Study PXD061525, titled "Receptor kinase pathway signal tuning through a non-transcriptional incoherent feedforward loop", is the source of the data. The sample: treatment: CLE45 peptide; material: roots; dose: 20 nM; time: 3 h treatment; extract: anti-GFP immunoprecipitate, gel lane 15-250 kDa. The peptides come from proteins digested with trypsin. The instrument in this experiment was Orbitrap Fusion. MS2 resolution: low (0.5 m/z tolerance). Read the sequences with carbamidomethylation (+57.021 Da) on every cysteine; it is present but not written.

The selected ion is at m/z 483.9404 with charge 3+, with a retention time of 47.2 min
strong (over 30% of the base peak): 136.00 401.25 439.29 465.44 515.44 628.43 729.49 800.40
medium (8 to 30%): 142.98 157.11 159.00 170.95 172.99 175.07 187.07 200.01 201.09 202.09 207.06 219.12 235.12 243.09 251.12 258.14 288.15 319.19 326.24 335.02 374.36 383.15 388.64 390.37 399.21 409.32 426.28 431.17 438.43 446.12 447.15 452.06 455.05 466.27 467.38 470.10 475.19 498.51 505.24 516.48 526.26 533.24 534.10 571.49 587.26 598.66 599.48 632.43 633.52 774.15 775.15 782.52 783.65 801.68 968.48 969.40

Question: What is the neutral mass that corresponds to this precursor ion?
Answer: A neutral mass of 1448.799 Da follows from (m/z − 1.00728) × 3.

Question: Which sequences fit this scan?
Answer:
1) AYTQSVATLNLLR - 0.99

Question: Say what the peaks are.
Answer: 136.00 (Y immonium), 157.11 (y1-18), 175.07 (y1), 235.12 (b2), 258.14 (y4^2), 288.15 (y2), 401.25 (y3), 515.44 (y4), 516.48 (y4 M+1), 533.24 (b5-18), 628.43 (y5), 729.49 (y6), 800.40 (y7)

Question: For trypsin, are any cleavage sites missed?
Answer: No site was missed.

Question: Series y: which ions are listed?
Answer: y1, y2, y3, y4, y5, y6 and y7.

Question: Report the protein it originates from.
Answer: Phospho-2-dehydro-3-deoxyheptonate aldolase 2, chloroplastic (DHS2, Q00218), residues 204 to 216; it is shared, with other genes numbering 3.